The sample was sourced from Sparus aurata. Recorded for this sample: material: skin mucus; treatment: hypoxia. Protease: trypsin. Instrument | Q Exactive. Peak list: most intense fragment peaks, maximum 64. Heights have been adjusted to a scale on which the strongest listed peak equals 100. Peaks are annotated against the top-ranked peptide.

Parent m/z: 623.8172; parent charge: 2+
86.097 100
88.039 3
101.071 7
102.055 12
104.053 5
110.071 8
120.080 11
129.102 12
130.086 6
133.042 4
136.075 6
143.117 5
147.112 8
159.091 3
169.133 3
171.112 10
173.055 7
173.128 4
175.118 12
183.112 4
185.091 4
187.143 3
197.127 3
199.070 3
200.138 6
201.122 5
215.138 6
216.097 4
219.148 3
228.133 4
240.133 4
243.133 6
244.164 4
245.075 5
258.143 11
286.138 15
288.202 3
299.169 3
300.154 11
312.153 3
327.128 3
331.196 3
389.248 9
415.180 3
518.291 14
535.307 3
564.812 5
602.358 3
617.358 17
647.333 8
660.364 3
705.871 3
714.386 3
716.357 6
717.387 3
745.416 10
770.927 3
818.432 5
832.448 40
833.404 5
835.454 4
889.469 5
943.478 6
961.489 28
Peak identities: 175.118 y1 +R | 288.202 y2 +L | 389.248 y3 +T | 518.291 y4 +E | 617.358 y5 +V | 745.416 y6 +Q | 832.448 y7 +S | 961.489 y8 +E | 173.055 b2 +DG | 286.138 b3 +L | 415.180 b4 +E | 943.478 y8-H2O | 88.039 a1 | 258.143 a3 | 143.117 internal GL-CO | 171.112 internal GL | 187.143 internal TL-CO | 197.127 internal TL-H2O | 200.138 internal QV-CO | 215.138 internal TL | 216.097 internal SQ | 228.133 internal QV | 243.133 internal LE | 300.154 internal GLE | 86.097 imm. L/I | 101.071 imm. Q | 102.055 imm. E
Ranking:
1) DGLESQVETLR (99%)
Modified residues: none
Chemical formula: C51H87N15O21
Calculated monoisotopic mass: 1245.6201 Da
Source protein: Desmoplakin b (LOC115591463, A0A671W820)
Observed mass: 1245.620 Da
Residues whose order the peaks leave open: D1-G2